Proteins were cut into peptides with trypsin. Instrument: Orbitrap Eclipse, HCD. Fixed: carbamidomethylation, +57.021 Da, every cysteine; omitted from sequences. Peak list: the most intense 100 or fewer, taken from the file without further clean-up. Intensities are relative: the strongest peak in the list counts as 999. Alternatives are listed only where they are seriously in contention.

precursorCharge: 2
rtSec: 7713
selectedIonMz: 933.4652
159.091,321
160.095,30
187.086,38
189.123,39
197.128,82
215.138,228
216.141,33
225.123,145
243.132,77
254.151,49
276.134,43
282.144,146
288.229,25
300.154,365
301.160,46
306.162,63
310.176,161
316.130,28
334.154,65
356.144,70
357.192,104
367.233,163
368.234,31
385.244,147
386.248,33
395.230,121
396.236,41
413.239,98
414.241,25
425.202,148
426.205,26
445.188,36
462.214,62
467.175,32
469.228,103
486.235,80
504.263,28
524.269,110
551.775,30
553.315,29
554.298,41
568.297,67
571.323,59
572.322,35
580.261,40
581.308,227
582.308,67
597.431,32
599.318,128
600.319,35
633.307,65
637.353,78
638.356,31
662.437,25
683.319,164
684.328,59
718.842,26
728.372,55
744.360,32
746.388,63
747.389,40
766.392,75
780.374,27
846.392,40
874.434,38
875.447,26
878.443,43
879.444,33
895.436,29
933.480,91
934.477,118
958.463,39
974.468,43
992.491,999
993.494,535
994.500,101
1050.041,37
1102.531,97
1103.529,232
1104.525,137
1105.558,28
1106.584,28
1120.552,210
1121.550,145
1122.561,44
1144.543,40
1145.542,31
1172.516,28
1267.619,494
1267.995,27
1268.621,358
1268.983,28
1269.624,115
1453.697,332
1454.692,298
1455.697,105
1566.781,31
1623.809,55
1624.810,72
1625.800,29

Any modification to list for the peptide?
No, none to report.

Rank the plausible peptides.
EIGLWFQPEELVDYK
Certainty: 0.99

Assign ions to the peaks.
  159.09 imm W
  160.10 imm W isotope
  215.14 a(2)
  216.14 a(2) isotope
  225.12 b(2)-H2O
  243.13 b(2)
  276.13 int FQ
  282.14 b(3)-H2O
  300.15 b(3)
  301.16 b(3) isotope
  306.16 int WF-CO
  310.18 y(2)
  334.15 int WF
  356.14 int PEE
  357.19 int GLW
  385.24 a(4)
  386.25 a(4) isotope
  395.23 b(4)-H2O
  396.24 b(4)-H2O isotope
  413.24 b(4)
  414.24 b(4) isotope
  425.20 y(3)
  426.21 y(3) isotope
  462.21 int WFQ
  469.23 int PEEL
  504.26 int GLWF
  524.27 y(4)
  551.78 y(9)-H2O²⁺
  568.30 int PEELV
  571.32 a(5)
  572.32 a(5) isotope
  581.31 b(5)-H2O
  582.31 b(5)-H2O isotope
  599.32 b(5)
  600.32 b(5) isotope
  637.35 y(5)
  638.36 y(5) isotope
  683.32 int PEELVD
  684.33 int PEELVD isotope
  718.84 y(11)-NH3²⁺
  728.37 b(6)-H2O
  746.39 b(6)
  747.39 b(6) isotope
  766.39 y(6)
  895.44 y(7)
  992.49 y(8)
  993.49 y(8) isotope
  994.50 y(8) 2nd isotope
  1102.53 y(9)-H2O
  1103.53 y(9)-NH3
  1104.53 y(9)-NH3 isotope
  1120.55 y(9)
  1121.55 y(9) isotope
  1122.56 y(9) 2nd isotope
  1267.62 y(10)
  1268.62 y(10) isotope
  1269.62 y(10) 2nd isotope
  1453.70 y(11)
  1454.69 y(11) isotope
  1455.70 y(11) 2nd isotope
  1566.78 y(12)
  1623.81 y(13)
  1624.81 y(13) isotope
  1625.80 y(13) 2nd isotope

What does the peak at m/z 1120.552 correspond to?
The peak at m/z 1120.552 is assigned to y(9), which represents the last 9 residues (QPEELVDYK), charge 1+.

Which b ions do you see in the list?
b2, b3, b4, b5 and b6.

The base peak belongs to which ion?
Peak at m/z 992.491, assigned y(8): the last 8 residues (PEELVDYK), charge 1+.